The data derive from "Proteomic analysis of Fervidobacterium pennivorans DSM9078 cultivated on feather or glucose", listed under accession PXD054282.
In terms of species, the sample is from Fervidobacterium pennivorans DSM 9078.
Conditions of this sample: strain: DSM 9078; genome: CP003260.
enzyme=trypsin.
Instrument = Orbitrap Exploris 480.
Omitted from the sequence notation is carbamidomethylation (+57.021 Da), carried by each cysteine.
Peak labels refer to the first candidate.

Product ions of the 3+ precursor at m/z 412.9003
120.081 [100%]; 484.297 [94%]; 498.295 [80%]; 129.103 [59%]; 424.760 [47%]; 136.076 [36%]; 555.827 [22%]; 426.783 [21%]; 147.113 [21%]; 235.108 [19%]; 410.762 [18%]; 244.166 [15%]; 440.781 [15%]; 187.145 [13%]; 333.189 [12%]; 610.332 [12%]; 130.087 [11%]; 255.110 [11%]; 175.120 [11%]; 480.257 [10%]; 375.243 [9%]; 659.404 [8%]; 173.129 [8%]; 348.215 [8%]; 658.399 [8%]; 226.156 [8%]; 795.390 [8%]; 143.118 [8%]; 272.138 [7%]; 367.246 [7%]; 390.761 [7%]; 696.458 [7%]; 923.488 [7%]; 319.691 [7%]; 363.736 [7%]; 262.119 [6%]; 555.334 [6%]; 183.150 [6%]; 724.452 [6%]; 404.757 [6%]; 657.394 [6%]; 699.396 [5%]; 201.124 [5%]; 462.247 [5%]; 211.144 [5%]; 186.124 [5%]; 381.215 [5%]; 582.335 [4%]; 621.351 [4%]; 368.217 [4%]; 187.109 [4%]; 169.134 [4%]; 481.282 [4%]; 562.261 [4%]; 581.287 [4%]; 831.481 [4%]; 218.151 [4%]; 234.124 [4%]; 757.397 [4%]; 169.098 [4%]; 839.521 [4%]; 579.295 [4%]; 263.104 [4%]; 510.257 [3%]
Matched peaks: 147.11 is y(1) +K; 218.15 is y(2) +A; 381.22 is y(3) +Y; 510.26 is y(4) +E; 795.39 is y(7) +DVA; 923.49 is y(8) +K; 462.25 is y(8)^2; 201.12 is b(2) +VT; 129.10 is y(1)-H2O; 130.09 is y(1)-NH3; 173.13 is a(2); 136.08 is Y immonium
Interpretation: VTIKDVAEYAK
Confidence: 90%
Molecular formula: C56H93N13O18
Theoretical neutral mass: 1235.6762 Da
Precursor error: +2.4 ppm
Intensity explained: 20%
Bonds covered: 7 of 10
Protein match: Transcriptional regulator (Ferpe_1811, H9UEC1)
Location: 11-21
Protein's organism: Fervidobacterium pennivorans
Residues the ladder does not order: V1-T2, D5-A7